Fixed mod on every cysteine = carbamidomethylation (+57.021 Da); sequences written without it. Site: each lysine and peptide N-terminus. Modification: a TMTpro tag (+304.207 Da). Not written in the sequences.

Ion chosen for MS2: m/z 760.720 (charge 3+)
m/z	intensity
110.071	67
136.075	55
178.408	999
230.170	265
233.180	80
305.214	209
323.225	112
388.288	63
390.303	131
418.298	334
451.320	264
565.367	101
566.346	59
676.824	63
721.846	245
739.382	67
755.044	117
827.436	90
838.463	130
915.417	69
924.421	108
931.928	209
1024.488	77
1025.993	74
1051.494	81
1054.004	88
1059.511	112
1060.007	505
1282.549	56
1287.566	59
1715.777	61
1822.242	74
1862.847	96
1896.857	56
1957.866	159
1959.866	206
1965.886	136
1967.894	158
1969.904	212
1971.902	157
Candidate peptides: unassigned
Measured neutral mass: 2279.138 Da

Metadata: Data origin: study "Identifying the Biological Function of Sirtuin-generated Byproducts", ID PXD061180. Species of origin: Homo sapiens. Recorded for this sample: strain: HCT116; material: cell lysate; extract: soluble fraction after 48-58 °C heat gradient; multiplexed treatments: water control, O-acetyl-ADP-ribose, ADP-ribose, nicotinamide, NAD, AMP (1 mM each). The digesting enzyme was trypsin. Fragmentation by HCD; spectra measured on Orbitrap Fusion Lumos.